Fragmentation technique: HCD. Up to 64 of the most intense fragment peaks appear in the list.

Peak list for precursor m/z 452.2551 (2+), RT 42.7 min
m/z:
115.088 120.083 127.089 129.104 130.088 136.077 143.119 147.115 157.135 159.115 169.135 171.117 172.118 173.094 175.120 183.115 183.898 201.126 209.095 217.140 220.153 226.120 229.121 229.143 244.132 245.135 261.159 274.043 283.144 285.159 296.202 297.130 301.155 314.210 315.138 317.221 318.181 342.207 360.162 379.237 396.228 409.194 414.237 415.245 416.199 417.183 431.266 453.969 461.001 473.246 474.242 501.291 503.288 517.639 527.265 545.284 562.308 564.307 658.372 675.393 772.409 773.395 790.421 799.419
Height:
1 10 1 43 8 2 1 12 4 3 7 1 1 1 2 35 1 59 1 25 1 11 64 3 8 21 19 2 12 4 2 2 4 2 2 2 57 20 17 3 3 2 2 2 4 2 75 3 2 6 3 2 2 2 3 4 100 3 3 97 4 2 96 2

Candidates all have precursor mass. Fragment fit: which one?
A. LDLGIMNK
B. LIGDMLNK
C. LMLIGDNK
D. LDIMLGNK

Best fit: D

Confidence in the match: 99%
What each peak is: y1-H2O 129.104; y1-NH3 130.088; y1 147.115; a2 201.126; internal IM-CO 217.140; b2 229.121; y2-NH3 244.132; internal IM 245.135; y2 261.159; internal LGN 285.159; y3-NH3 301.155; a3 314.210; y3 318.181; b3 342.207; internal DIM 360.162; y4-NH3 414.237; internal IMLG 415.245; internal MLGN 416.199; y4 431.266; b4 473.246; y5-NH3 545.284; y5 562.308; y6-NH3 658.372; y6 675.393; y7-H2O 772.409; y7-NH3 773.395; y7 790.421